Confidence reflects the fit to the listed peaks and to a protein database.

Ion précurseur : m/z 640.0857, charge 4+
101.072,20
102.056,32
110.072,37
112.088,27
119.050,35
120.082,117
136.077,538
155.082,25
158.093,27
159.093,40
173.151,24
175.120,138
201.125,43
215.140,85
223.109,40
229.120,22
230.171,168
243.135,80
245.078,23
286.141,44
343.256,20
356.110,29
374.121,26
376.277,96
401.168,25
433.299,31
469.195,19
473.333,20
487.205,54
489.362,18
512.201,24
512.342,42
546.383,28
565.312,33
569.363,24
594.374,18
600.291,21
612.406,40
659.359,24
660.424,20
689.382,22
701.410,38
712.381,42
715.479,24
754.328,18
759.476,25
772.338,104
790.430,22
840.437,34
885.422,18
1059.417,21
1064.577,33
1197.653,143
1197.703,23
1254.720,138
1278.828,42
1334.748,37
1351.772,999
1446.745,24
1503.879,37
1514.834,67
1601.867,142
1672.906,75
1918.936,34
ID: IEEDLGDIASYPGK[TMT6plex]GAFYNLR
Posterior probability: 99%
PTMs: a TMT 6/10/11-plex tag on K14 | Formula: C113[13C]4H178N27[15N]O36 | Calculated monoisotopic mass: 2556.3063 Da | Error: +2.9 ppm | Protein: Enolase (eno, Q0KCE2) | Location: 409-429 | Observed mass: 2556.314 Da
Peak annotations:
y1: 175.120
y4: 565.312
y5: 712.381
y7: 840.437
y8: 1197.703
y9: 1254.720
y10: 1351.772
y11: 1514.834
y12: 1601.867
y13: 1672.906
b2: 243.135
b4: 487.205
b5: 600.291
b7: 772.338
b8: 885.422
y1-NH3: 158.093
y10-NH3: 1334.748
b4-H2O: 469.195
b7-H2O: 754.328
a2: 215.140
internal-PG: 155.082
internal-DL-CO: 201.125
internal-DL: 229.120
internal-ED: 245.078
internal-DLG: 286.141
internal-EED-H2O: 356.110
internal-EED: 374.121
internal-DLGD: 401.168
internal-PGK[TMT6plex]: 512.342
internal-PGK[TMT6plex]G: 569.363
imm E: 102.056
imm R-NH3: 112.088
imm F: 120.082
imm Y: 136.077
cleaved tag: 230.171

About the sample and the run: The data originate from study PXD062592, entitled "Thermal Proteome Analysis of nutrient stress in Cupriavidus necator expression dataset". The specimen is from Cupriavidus necator H16. The sample: strain: H16; material: cells. Proteins were subjected to digestion with trypsin. Acquired on Q Exactive. Fragment m/z values are singly charged equivalents where a charge could be assigned, and as recorded otherwise.